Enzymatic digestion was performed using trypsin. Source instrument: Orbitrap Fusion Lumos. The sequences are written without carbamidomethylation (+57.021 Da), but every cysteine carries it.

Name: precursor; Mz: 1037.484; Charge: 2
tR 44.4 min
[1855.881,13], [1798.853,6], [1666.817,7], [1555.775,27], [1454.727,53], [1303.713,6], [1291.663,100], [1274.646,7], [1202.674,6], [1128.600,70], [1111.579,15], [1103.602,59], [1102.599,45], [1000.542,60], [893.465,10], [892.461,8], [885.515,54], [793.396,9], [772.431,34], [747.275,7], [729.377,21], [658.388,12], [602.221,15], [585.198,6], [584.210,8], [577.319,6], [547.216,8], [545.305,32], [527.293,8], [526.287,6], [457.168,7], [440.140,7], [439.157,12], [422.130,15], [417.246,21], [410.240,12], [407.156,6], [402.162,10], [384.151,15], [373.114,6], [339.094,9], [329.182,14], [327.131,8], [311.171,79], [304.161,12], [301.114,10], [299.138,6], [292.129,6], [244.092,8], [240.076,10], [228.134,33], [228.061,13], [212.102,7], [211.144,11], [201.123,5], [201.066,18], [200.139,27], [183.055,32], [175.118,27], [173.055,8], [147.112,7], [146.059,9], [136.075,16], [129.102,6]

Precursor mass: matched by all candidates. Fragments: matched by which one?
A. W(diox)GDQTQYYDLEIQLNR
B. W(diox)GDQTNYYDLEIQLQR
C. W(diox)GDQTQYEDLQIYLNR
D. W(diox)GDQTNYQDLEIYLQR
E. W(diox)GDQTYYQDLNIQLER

The answer is E. The b and y ion matches total 8 for A, 5 for B, 5 for C, 5 for D and 14 for E.

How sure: strong
Matched peaks: 136.075 Imm-Y, 173.055 int GD, 175.118 y1, 200.139 int LN-CO, 228.134 int LN, 244.092 int DQ, 292.129 int YQ, 301.114 int GDQ, 304.161 y2, 373.114 b3-H2O, 402.162 int GDQT, 407.156 int YQD, 417.246 y3, 527.293 y4-H2O, 545.305 y4, 602.221 b5-H2O, 658.388 y5, 772.431 y6, 885.515 y7, 1000.542 y8, 1111.579 y9-NH3, 1128.600 y9, 1274.646 y10-NH3, 1291.663 y10, 1454.727 y11, 1555.775 y12, 1666.817 y13-NH3, 1798.853 y14, 1855.881 y15